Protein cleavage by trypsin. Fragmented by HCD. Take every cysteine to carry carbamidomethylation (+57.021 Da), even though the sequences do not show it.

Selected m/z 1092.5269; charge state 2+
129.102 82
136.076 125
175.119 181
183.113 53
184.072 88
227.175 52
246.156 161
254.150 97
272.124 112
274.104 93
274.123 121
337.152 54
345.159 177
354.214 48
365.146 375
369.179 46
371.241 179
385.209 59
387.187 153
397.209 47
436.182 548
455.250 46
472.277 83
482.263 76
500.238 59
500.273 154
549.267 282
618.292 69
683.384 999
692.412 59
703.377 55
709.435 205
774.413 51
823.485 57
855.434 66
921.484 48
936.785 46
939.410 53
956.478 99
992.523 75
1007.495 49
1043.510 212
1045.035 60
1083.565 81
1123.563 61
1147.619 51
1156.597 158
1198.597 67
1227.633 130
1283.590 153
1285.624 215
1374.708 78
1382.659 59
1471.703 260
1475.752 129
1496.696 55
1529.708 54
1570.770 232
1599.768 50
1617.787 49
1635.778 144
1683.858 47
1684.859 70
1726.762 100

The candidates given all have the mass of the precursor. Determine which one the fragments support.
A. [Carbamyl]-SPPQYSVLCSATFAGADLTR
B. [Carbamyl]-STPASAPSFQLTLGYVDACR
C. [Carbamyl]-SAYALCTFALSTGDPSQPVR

(C)
Matched b and y ions stand at 3 for A, 1 for B and 14 for C.

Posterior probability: 0.99
Peak labels: 175.12 -> y1; 371.24 -> y3; 683.38 -> y6; 855.43 -> y8; 956.48 -> y9; 1043.51 -> y10; 1156.60 -> y11; 1227.63 -> y12; 1374.71 -> y13; 1475.75 -> y14; 1635.78 -> y15; 365.15 -> b3; 436.18 -> b4; 549.27 -> b5; 354.21 -> y3-NH3; 184.07 -> b2-H2O; 939.41 -> b8-H2O; 337.15 -> a3; 274.10 -> int(TGD); 274.12 -> int(LC); 345.16 -> int(ALC); 136.08 -> Imm-Y